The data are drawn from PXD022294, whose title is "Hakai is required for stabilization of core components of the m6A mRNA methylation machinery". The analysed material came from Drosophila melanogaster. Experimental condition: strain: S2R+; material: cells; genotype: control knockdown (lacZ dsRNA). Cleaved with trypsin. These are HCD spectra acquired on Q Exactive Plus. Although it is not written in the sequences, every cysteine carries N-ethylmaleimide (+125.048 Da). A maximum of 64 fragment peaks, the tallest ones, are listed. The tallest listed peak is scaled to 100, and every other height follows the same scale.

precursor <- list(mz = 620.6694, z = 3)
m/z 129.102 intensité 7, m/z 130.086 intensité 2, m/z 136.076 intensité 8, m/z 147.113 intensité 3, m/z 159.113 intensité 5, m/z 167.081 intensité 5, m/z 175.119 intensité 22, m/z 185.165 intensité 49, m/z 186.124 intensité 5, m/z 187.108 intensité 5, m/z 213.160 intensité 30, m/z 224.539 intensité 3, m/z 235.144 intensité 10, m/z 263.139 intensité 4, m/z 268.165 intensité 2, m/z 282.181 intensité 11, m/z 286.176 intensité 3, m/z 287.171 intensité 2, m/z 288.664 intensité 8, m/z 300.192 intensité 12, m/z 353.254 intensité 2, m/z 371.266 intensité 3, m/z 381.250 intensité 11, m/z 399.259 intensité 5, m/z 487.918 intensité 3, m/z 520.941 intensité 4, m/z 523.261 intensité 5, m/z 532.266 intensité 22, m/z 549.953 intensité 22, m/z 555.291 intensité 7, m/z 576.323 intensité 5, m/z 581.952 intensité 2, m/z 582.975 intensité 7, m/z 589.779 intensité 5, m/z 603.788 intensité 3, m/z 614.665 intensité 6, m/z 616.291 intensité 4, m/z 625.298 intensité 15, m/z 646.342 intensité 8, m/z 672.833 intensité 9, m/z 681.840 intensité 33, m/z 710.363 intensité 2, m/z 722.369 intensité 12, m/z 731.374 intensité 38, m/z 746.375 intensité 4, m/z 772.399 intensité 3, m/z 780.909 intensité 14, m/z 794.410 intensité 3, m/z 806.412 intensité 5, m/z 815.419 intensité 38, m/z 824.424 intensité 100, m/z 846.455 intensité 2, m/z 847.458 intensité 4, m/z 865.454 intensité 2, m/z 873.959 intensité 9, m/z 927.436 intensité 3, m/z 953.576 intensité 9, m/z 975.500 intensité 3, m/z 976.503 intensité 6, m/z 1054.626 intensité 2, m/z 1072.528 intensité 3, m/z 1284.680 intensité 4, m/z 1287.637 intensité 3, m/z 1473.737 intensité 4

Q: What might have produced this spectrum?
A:
1. LVSVVIADSREDSASRR (99%)

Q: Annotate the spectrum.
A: {"internal VS-CO": 159.11, "y1": 175.12, "a2": 185.17, "internal VS": 187.11, "b2": 213.16, "internal VSV-H2O": 268.17, "b3-H2O": 282.18, "internal VSV": 286.18, "y5 2+": 288.66, "b3": 300.19, "a4": 371.27, "b4-H2O": 381.25, "b4": 399.26, "y14 3+": 520.94, "y9-H2O 2+": 523.26, "y9 2+": 532.27, "y15 3+": 549.95, "y5": 576.32, "y16 3+": 582.98, "y10 2+": 589.78, "precursor-H2O 3+": 614.67, "y11-H2O 2+": 616.29, "y11 2+": 625.30, "y12-H2O 2+": 672.83, "y12 2+": 681.84, "y13-H2O 2+": 722.37, "y13 2+": 731.37, "y14-NH3 2+": 772.40, "y14 2+": 780.91, "y15-H2O 2+": 815.42, "y15 2+": 824.42, "y16-NH3 2+": 865.45, "y16 2+": 873.96, "b12": 1284.68}